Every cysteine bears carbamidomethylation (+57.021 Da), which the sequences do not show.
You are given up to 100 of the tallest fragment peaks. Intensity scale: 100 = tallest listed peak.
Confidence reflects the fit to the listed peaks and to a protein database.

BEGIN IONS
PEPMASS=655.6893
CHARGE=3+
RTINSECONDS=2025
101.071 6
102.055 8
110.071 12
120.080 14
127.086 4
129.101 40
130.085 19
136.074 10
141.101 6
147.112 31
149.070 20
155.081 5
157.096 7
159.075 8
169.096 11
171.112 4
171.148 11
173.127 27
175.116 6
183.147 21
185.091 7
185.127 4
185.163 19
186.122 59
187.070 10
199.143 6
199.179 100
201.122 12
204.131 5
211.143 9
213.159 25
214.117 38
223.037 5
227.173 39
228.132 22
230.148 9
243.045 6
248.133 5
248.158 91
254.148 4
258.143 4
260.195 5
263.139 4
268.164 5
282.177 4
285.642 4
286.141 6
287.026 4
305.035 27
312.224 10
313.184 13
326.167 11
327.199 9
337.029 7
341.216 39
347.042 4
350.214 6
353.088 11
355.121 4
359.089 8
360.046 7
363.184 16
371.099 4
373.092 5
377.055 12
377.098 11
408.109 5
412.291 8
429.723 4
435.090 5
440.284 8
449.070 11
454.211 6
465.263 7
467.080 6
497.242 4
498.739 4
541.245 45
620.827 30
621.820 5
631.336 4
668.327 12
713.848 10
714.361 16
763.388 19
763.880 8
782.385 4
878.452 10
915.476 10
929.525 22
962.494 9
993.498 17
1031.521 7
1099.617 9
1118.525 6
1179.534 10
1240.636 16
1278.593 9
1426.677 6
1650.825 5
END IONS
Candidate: IINVVGEPIDERGPIN(+0.98)TK 0.90
Modifications: deamidation on N16
Monoisotopic mass: 1964.0579 Da
Precursor mass error: -6.0 ppm
Share of listed intensity explained: 40%
Source protein: ATP synthase subunit beta (DASC09_041120, A0AAV5QQN3)
Protein positions: 120-137
Fragment annotation:
147.112,y1
248.158,y2
363.184,y3
915.476,y8
1240.636,y11
620.827,y11^2
713.848,y13^2
763.388,y14^2
227.173,b2
341.216,b3
440.284,b4
129.101,y1-H2O
130.085,y1-NH3
230.148,y2-H2O
199.179,a2
412.291,a4
268.164,int(GPI)
313.184,int(NVV)
326.167,int(PID)
327.199,int(INV)
668.327,int(PIDERG)
102.055,imm. E

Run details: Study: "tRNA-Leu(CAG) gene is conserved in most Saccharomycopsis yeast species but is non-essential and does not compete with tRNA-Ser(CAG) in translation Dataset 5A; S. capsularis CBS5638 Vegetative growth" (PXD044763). Organism: Saccharomycopsis capsularis. Conditions of this sample: strain: CBS5638; material: cells; time: 3 days (vegetative growth); medium: YPD agar. Peptides were produced with trypsin as the protease. Instrument = Q Exactive; fragmentation = HCD.